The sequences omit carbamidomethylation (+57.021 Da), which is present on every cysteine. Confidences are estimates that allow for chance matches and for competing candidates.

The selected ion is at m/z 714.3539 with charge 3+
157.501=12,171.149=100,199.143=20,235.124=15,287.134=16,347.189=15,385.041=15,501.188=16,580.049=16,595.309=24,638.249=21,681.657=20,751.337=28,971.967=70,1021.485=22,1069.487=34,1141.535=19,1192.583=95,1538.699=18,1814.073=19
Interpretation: VVDQEQHLPEKQDTFAEK, 90%
Molecular formula: C93H145N25O33 | Monoisotopic mass: 2140.0437 Da | Intensity explained: 58% | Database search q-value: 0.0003
Peak identities: a(2) = 171.15; b(2) = 199.14; y(3) = 347.19; y(5) = 595.31; y(16)^2+ = 971.97; y(17)^2+ = 1021.49; y(10) = 1192.58

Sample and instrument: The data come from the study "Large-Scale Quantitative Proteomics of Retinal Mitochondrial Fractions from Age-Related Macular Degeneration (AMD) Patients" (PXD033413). The sample under study is from Homo sapiens. Sample conditions: material: retinal pigment epithelium, organelle-enriched fraction; clinical group: early AMD (Minnesota Grading System stage 2). Digestion protease: trypsin. The data come from Orbitrap Fusion Lumos.